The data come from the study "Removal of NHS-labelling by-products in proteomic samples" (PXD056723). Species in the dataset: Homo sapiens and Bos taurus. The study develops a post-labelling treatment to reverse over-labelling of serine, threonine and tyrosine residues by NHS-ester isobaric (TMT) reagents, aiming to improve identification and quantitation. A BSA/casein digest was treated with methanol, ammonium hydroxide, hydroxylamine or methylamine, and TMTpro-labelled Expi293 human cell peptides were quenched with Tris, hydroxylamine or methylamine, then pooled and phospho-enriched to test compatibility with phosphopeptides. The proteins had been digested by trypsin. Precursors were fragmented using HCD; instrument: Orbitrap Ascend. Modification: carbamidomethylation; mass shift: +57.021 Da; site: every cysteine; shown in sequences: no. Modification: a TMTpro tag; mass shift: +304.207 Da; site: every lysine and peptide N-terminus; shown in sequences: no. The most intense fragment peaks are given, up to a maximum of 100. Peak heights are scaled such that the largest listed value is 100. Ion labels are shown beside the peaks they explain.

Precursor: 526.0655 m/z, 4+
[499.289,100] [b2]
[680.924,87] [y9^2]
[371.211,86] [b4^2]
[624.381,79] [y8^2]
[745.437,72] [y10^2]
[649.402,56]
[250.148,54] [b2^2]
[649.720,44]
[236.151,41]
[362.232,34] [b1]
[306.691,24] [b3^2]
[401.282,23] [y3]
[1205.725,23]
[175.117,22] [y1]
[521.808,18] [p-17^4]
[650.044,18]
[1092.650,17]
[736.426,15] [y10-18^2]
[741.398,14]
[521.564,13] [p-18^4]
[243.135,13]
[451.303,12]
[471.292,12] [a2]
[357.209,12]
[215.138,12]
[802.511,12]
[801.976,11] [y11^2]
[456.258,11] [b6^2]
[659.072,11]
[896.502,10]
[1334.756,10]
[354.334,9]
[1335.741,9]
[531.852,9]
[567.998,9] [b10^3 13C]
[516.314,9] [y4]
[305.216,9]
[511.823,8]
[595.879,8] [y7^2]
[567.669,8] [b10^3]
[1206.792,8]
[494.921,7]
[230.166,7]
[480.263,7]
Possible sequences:
* GHLEIGEKLDIIR - secure, 99%
Chemical formula: C82[13C]14H163N21[15N]4O26
Mass error: -10.6 ppm
Explained intensity: 65%
Cleavages seen: 9 of 12
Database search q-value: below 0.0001
Source protein: Serine--tRNA ligase, mitochondrial (SARS2, Q9NP81)
Position in protein: 204-216
Protein's organism: Homo sapiens